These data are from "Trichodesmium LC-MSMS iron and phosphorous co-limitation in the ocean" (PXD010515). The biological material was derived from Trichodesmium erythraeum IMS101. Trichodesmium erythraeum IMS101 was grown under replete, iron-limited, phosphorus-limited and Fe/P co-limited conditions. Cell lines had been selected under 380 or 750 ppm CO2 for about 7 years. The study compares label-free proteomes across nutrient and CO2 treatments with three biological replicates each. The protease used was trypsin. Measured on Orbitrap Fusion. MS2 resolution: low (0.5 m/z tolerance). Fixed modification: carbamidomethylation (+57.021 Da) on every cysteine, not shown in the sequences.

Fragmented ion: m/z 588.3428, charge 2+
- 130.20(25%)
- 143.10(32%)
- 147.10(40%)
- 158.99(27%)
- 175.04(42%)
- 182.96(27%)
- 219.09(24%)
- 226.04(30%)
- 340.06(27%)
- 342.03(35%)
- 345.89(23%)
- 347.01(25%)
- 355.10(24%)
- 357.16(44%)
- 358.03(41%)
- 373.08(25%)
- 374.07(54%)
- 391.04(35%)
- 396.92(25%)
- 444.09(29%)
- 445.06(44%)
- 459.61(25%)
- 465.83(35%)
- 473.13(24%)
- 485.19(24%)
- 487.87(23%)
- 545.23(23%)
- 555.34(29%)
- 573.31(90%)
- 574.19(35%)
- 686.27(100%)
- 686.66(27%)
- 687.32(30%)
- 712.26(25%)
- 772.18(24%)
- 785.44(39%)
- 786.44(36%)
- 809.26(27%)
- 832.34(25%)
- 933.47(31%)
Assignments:
mz,ion
175.04,y_1
347.01,y_3
573.31,y_5
686.27,y_6
785.44,y_7
391.04,b_3
555.34,y_5-H2O
226.04,b_2-H2O
373.08,b_3-H2O
374.07,b_3-NH3
473.13,b_4-NH3
574.19,y_5 13C
Rank 1: QDFVILLTAR - 0.99
Formula: C54H90N14O15 | Calculated mass: 1174.6710 Da | Mass error: +0.0 ppm | Bond coverage: 5 of 9 | Protein: FCP1 homology domain-containing protein (Tery_3107, Q10ZT4) | Protein positions: 48-57 | Taxon: Trichodesmium erythraeum | Precursor neutral mass: 1174.671 Da